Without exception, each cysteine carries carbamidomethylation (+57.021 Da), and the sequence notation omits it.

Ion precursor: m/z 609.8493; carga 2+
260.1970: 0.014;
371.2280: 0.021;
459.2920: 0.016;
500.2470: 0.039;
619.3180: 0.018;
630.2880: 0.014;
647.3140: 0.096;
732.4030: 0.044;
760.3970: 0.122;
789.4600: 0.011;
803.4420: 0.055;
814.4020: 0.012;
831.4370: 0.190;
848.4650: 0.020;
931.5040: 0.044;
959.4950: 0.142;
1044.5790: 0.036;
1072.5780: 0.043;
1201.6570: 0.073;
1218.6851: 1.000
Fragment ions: y2 +LK at 260.1970; y4 +AQ at 459.2920; b4 at 500.2470; b5 +F at 647.3140; b6 +L at 760.3970; b7 +A at 831.4370; b8 +Q at 959.4950; b9 +L at 1072.5780; y3-NH3 at 371.2280; y9-H2O at 1044.5790; b5-NH3 at 630.2880; b7-NH3 at 814.4020; a5 at 619.3180; a6 at 732.4030; a7 at 803.4420; a8 at 931.5040; prec at 1218.6851
Candidate peptides:
  RDVEFLAQLK, probability 0.99
Mods: none | Formula: C55H91N15O16 | Calculated mass: 1217.6768 Da | Cleavages seen: 6 of 9 | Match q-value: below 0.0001 | Source protein: Phosphatidylinositol 5-phosphate 4-kinase type-2 beta (Pip4k2b, Q80XI4) | Neutral mass: 1217.684 Da | Stretches of unproven order: R1-E4

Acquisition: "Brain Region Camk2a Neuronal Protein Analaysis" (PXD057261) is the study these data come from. The sample was taken from Mus musculus. Peptides were generated by digestion with trypsin. The instrument used was timsTOF Pro.